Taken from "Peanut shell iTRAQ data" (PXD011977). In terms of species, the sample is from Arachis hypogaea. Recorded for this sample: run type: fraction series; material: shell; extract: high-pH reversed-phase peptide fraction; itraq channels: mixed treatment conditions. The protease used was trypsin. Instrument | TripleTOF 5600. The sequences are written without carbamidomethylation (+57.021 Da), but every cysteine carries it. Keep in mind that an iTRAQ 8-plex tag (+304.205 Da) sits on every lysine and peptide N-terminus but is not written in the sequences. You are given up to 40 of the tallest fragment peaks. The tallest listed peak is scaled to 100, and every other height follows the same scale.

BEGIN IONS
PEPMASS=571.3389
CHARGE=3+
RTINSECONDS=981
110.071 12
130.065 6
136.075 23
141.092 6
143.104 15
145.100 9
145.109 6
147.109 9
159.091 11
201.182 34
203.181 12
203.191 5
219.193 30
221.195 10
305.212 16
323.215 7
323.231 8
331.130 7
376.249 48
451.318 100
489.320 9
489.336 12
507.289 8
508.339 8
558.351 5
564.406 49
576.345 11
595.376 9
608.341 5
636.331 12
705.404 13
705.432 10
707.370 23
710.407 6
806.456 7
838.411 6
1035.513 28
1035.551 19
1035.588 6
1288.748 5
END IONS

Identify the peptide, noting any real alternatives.
- ALSETGGDIIK 99%

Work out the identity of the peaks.
y1 451.318
y2 564.406
b1 376.249
b2 489.336
b4 705.404
b5 806.456
b8 1035.513
b3-H2O 558.351
tag ion 305.212

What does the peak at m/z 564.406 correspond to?
The ion y2 gives the peak at m/z 564.406; it corresponds to the last 2 residues (IK), charge 1+.

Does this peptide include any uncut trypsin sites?
No missed sites.